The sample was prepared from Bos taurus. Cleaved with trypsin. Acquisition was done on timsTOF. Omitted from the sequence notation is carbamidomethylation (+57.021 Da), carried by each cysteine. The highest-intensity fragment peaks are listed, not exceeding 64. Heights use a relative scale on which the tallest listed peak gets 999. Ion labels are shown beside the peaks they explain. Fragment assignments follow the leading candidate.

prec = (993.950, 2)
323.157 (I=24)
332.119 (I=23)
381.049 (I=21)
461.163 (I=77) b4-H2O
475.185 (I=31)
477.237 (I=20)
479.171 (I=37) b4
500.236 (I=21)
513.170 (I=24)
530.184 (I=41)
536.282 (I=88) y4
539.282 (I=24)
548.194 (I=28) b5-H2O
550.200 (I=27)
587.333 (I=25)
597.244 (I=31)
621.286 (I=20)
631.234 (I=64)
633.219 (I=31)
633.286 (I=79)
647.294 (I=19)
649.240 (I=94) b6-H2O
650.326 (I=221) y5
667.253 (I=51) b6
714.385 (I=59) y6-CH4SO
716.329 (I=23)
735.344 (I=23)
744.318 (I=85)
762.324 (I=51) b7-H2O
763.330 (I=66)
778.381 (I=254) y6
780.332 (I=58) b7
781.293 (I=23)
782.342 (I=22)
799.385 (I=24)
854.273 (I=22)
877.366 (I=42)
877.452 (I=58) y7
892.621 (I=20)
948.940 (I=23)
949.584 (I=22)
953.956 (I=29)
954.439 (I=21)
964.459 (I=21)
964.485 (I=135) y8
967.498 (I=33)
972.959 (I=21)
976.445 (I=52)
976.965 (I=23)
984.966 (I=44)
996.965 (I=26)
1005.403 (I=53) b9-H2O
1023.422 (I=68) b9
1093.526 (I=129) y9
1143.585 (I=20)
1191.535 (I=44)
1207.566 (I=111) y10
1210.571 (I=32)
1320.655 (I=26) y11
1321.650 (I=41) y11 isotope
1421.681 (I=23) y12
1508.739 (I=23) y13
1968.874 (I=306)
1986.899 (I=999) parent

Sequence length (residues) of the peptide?
Number of residues: 17.

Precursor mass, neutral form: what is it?
1985.885 Da, obtained as 2 × (m/z − 1.00728).

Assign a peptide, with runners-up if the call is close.
EFDSSTLNESVQNTIM[Oxidation]R (99%)

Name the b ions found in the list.
b4, b6, b7 and b9.